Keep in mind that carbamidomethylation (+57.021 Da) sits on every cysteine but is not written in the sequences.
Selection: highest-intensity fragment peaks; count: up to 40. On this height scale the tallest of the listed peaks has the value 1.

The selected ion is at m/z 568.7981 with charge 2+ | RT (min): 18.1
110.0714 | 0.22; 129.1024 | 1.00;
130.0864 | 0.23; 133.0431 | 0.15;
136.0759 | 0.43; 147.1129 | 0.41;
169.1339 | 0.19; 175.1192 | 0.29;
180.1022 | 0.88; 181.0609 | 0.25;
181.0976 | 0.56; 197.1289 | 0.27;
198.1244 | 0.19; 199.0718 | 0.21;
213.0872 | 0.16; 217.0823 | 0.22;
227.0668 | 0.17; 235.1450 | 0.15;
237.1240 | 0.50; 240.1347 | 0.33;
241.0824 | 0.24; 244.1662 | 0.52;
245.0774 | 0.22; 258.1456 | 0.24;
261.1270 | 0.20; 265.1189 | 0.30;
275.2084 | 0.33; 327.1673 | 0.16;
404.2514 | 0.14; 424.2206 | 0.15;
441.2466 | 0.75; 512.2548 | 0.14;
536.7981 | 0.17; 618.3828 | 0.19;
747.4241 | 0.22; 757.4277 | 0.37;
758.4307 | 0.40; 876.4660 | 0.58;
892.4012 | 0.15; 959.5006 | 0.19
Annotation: y1 +K (147.1129); y3 +KE (404.2514); y5 +TI (618.3828); y6 +E (747.4241); y7 +E (876.4660); b2 +M[Oxidation]L (261.1270); y1-H2O (129.1024); y1-NH3 (130.0864); y2-H2O (258.1456); b2-CH4SO (197.1289); p-CH4SO++ (536.7981)
ID: M[Oxidation]LEETIKEK
Confidence in the match: likely, 65%
Close rivals: M[Oxidation]ELETIKEK (long shot, 10%)

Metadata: The biological source of the sample is Homo sapiens. The sample: strain: HEK293T; material: cells; genotype: overexpression of Flag-tagged Amuc_2172; treatment: bait: Flag-Amuc_2172; extract: anti-Flag immunoprecipitation. The proteins were cleaved with trypsin. The fragmentation method was HCD, and the measurements were made on Orbitrap Fusion Lumos.